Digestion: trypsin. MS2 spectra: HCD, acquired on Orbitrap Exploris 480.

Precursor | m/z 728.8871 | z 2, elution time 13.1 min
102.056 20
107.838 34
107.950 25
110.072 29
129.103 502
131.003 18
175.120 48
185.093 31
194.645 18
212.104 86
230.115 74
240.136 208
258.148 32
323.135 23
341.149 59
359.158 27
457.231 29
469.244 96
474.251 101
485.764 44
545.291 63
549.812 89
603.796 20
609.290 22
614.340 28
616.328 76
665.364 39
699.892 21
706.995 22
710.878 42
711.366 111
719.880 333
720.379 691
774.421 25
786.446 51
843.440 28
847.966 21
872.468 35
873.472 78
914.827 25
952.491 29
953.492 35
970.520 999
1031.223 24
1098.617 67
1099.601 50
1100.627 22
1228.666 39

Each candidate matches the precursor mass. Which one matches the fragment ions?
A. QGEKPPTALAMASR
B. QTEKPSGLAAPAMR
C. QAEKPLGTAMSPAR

The answer is QTEKPSGLAAPAMR, option B.

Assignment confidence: very high
Peak annotations: immonium E = 102.056, y_1 = 175.120, int(PS) = 185.093, b_2-H2O = 212.104, b_2 = 230.115, int(AAP) = 240.136, int(EK) = 258.148, b_3-H2O = 341.149, b_3 = 359.158, y_4-NH3 = 457.231, b_4-H2O = 469.244, y_4 = 474.251, y_10++ = 485.764, y_5 = 545.291, y_11++ = 549.812, y_12++ = 614.340, y_6 = 616.328, parent-H2O++ = 719.880, parent-NH3++ = 720.379, y_9 = 873.472, y_10-NH3 = 953.492, y_10 = 970.520, y_11 = 1098.617